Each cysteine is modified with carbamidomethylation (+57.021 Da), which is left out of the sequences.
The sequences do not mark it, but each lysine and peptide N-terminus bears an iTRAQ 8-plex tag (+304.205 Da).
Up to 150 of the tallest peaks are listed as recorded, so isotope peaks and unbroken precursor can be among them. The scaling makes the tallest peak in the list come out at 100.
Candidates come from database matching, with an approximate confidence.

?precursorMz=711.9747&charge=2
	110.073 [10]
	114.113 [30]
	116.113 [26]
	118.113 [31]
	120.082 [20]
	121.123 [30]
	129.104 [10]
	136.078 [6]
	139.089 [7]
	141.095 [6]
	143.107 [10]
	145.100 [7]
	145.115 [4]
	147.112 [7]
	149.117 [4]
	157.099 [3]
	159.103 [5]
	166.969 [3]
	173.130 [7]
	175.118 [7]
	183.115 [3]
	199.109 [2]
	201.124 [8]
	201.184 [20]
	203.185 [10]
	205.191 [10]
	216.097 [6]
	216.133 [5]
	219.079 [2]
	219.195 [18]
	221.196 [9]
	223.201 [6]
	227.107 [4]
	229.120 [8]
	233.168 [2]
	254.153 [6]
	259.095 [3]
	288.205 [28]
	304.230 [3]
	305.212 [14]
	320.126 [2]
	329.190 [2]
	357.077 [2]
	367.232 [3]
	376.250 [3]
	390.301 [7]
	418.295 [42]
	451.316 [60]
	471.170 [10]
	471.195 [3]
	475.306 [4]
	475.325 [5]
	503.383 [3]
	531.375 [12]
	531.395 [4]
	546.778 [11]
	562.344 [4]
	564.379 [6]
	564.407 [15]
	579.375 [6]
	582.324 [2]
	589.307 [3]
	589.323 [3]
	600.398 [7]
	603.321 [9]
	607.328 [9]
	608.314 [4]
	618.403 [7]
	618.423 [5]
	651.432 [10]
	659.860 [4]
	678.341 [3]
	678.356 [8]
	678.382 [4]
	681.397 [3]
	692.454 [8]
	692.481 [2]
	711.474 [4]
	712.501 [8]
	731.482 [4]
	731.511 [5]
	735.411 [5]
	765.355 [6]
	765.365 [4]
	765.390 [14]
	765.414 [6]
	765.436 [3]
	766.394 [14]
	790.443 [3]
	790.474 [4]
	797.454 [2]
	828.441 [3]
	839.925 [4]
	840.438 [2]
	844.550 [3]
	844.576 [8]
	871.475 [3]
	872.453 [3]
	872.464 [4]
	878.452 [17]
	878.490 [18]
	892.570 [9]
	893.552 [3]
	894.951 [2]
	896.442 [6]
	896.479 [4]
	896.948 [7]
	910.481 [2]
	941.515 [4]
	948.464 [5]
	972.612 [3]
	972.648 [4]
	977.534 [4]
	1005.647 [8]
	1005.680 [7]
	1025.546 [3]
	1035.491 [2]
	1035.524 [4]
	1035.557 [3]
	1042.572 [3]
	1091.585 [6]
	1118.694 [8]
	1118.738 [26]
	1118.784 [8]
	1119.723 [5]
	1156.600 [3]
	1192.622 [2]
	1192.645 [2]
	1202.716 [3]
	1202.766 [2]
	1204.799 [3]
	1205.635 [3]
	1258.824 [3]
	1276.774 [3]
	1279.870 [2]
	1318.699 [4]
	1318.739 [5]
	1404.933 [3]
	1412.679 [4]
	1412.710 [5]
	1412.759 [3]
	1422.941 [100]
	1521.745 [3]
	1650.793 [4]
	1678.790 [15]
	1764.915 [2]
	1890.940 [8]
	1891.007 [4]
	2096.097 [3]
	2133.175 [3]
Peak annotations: 114.113: reporter ion; 116.113: reporter ion; 118.113: reporter ion; 121.123: reporter ion; 305.212: intact tag; 390.301: a1; 418.295: b1; 451.316: y1; 503.383: a2; 531.375: b2; 562.344: y2-17; 579.375: y2; 600.398: b3-18; 618.403: b3; 692.454: y3; 731.482: b4; 844.576: b5; 892.570: y5; 972.648: b6; 1005.647: y6; 1422.941: p
Proposed sequence: LLSLLQK
Conf.: weak
Not ruled out: ILSIIQK [very weak]; LISILQK [very weak]; LISIIQK [very weak]

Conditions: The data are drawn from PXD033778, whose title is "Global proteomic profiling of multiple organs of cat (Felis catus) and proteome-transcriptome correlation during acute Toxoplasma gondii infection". The specimen is from Felis catus. enzyme=trypsin. The instrument in this experiment was TripleTOF 5600.